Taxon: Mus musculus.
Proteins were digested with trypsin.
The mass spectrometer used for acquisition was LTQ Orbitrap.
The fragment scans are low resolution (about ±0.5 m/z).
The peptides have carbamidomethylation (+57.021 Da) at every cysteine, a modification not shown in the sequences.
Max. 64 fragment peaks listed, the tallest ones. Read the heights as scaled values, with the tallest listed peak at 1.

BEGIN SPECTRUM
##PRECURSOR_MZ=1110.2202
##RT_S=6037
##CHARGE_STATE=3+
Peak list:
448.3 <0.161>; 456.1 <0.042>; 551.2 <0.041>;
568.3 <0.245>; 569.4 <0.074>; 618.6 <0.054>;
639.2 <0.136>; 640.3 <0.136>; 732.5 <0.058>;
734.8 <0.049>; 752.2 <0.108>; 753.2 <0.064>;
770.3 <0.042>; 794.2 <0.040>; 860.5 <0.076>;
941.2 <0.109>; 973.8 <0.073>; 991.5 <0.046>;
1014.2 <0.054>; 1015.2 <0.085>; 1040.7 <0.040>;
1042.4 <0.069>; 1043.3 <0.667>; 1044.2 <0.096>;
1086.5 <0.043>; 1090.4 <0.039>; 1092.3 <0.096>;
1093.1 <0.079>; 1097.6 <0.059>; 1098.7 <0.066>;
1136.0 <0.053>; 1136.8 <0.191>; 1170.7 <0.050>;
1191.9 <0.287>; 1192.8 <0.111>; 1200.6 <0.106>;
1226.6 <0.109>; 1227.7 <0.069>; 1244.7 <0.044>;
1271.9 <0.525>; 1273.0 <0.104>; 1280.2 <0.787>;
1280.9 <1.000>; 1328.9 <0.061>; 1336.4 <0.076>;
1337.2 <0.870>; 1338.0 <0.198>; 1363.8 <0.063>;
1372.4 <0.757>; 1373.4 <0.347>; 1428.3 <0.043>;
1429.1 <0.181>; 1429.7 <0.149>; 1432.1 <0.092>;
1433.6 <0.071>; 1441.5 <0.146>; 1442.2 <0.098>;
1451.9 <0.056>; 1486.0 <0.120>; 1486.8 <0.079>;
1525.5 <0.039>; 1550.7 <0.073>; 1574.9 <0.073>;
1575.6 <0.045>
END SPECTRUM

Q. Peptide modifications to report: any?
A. Yes, the peptide has a heavy SILAC label on R30.

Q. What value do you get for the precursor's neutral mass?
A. 3327.639 Da, the result of (m/z minus 1.00728) times 3.

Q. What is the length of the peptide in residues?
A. Residues: 30.

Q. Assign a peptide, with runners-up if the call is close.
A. ETGANLAICQWGFDDEANHLLLQNGLPAVR(+6) (firm)

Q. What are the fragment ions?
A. {"448.3": "y4", "456.1": "b5-NH3", "568.3": "b6-H2O", "569.4": "b6-H2O M+1", "618.6": "y6", "639.2": "b7-H2O", "732.5": "y7", "770.3": "b8", "860.5": "y8", "941.2": "y17 2+", "1043.3": "y19 2+", "1086.5": "y10", "1136.0": "y20 2+", "1200.6": "y21 2+", "1244.7": "b11", "1280.2": "y22 2+", "1337.2": "y23 2+", "1372.4": "y24 2+", "1429.1": "y25 2+", "1441.5": "b26 2+", "1486.0": "y26 2+", "1525.5": "b28 2+", "1574.9": "b29 2+"}

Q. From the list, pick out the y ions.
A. y4, y6, y7, y8, y10, y17, y19, y20, y21, y22, y23, y24, y25 and y26.

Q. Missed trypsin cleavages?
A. Count: 0.

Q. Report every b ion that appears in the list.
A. b8, b11, b26, b28 and b29.